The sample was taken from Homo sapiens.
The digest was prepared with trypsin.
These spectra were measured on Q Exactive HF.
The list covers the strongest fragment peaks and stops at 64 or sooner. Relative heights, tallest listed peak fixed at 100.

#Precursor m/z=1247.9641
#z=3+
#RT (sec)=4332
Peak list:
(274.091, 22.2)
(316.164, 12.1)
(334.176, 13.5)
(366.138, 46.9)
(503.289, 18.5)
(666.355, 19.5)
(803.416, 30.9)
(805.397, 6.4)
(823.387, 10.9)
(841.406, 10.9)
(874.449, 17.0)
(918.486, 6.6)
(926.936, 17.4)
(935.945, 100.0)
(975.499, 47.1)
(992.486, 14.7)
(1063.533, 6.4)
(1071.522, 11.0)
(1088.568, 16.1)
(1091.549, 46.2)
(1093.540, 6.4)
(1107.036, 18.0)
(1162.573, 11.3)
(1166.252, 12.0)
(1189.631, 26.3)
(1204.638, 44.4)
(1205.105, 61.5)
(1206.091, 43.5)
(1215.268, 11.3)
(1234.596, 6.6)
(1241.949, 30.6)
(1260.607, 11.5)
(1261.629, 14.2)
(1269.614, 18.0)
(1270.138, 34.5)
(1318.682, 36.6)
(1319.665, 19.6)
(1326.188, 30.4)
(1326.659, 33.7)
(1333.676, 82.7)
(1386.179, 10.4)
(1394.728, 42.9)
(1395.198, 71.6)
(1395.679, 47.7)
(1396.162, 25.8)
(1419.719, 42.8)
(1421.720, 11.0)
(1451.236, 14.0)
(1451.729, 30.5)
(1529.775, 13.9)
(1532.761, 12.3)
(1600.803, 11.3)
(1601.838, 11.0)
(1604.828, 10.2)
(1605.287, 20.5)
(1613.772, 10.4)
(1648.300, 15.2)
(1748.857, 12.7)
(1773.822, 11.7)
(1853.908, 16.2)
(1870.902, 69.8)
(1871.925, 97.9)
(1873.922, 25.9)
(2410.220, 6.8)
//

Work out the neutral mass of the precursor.
From (m/z − 1.00728) × 3 we get 3740.870 Da.

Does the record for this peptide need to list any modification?
Yes. On the peptide: carbamidomethylation on C20.

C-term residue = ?
R = arginine.

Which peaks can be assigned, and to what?
503.289: y4; 666.355: y5; 803.416: y6; 874.449: y7; 975.499: y8; 1088.568: y9; 1189.631: y10; 1318.682: y11; 1419.719: y12; 1613.772: y14; 1773.822: y15; 1870.902: y16; 935.945: y16^2+; 992.486: y17^2+; 1071.522: y19^2+; 1107.036: y20^2+; 1205.105: y22^2+; 1269.614: y23^2+; 1451.236: y26^2+; 1532.761: y27^2+; 1648.300: y30^2+; 334.176: b3; 841.406: b8; 1091.549: b10; 1204.638: b11; 1333.676: b12; 1529.775: b14; 1093.540: b21^2+; 926.936: y16-H2O^2+; 1260.607: y23-H2O^2+; 1386.179: y25-NH3^2+; 316.164: b3-H2O; 823.387: b8-H2O; 1241.949: p-H2O^3+; 1451.729: y26^2+ isotope

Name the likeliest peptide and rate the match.
1) VFSLSGSYIHLEPVAGTLPC(cam)GHTETITAHYTLNR (99%)

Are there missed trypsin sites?
Missed cleavages: none.

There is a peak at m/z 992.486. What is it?
m/z 992.486 represents y17^2+, namely the last 17 residues (LPCGHTETITAHYTLNR), charge 2+.